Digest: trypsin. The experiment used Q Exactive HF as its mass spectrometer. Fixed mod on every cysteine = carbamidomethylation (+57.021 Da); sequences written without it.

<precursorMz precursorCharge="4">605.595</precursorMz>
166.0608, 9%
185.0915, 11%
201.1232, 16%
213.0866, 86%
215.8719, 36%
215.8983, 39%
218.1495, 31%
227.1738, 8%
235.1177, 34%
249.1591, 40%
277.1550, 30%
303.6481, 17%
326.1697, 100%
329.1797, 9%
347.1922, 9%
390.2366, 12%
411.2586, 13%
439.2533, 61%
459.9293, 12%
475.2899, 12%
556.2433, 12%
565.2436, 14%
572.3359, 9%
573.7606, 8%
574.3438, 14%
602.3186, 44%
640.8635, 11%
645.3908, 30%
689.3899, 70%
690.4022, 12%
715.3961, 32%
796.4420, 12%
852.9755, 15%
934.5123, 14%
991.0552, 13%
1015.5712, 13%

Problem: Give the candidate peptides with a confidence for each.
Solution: IPDIIYIVDPHKEQIAVKEAK (high)

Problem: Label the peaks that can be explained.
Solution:
185.0915 → internal PD-CO
201.1232 → y(2)-NH3
213.0866 → internal PD
218.1495 → y(2)
227.1738 → internal II
235.1177 → internal PH
249.1591 → internal IY-CO
277.1550 → internal IY
326.1697 → b(3)
329.1797 → y(3)-H2O
347.1922 → y(3)
390.2366 → internal IIY
411.2586 → a(4)
439.2533 → b(4)
459.9293 → y(12)(3+)
475.2899 → y(4)
572.3359 → y(10)(2+)
602.3186 → internal PDIIY
640.8635 → y(11)(2+)
645.3908 → y(6)
689.3899 → y(12)(2+)
715.3961 → b(6)
796.4420 → y(14)(2+)
852.9755 → y(15)(2+)
934.5123 → y(16)(2+)
991.0552 → y(17)(2+)
1015.5712 → y(9)

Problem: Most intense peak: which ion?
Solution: The ion observed at m/z 326.1697 is b(3). It represents the first 3 residues (IPD), charge 1+.

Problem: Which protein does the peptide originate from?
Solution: Small ribosomal subunit protein uS2 (rpsB, Q8DS11), residues 157 to 177.

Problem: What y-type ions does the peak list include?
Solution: y2, y3, y4, y6, y9, y10, y11, y12, y14, y15, y16 and y17.